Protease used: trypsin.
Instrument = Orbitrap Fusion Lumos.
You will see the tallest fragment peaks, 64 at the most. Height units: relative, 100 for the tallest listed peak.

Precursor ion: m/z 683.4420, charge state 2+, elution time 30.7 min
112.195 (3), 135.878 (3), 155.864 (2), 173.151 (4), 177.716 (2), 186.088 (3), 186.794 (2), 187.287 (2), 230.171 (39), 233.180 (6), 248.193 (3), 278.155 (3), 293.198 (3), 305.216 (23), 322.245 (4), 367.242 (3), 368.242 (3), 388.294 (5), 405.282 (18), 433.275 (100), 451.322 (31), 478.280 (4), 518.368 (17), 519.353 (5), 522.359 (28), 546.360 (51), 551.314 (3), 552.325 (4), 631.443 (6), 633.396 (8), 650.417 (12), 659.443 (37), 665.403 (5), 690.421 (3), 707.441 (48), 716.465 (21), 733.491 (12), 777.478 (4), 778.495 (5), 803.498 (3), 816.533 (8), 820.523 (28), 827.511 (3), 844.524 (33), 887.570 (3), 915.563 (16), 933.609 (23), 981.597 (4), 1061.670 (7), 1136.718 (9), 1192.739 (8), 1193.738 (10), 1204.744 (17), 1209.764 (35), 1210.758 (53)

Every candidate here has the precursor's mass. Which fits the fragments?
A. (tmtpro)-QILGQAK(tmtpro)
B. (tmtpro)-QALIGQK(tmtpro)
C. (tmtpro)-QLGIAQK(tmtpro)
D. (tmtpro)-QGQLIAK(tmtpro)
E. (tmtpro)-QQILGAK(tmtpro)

Answer: A
The counts of b and y ions that match are 12 for A, 4 for B, 8 for C, 6 for D and 6 for E.

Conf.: very high, 99%
Marked peaks:
| m/z | ion |
|---|---|
| 186.09 | internal GQ |
| 305.22 | whole tag |
| 405.28 | a1+ |
| 433.28 | b1+ |
| 451.32 | y1+ |
| 518.37 | a2+ |
| 522.36 | y2+ |
| 546.36 | b2+ |
| 631.44 | a3+ |
| 633.40 | y3-NH3+ |
| 650.42 | y3+ |
| 659.44 | b3+ |
| 707.44 | y4+ |
| 716.47 | b4+ |
| 803.50 | y5-NH3+ |
| 816.53 | a5+ |
| 820.52 | y5+ |
| 844.52 | b5+ |
| 887.57 | a6+ |
| 915.56 | b6+ |
| 933.61 | y6+ |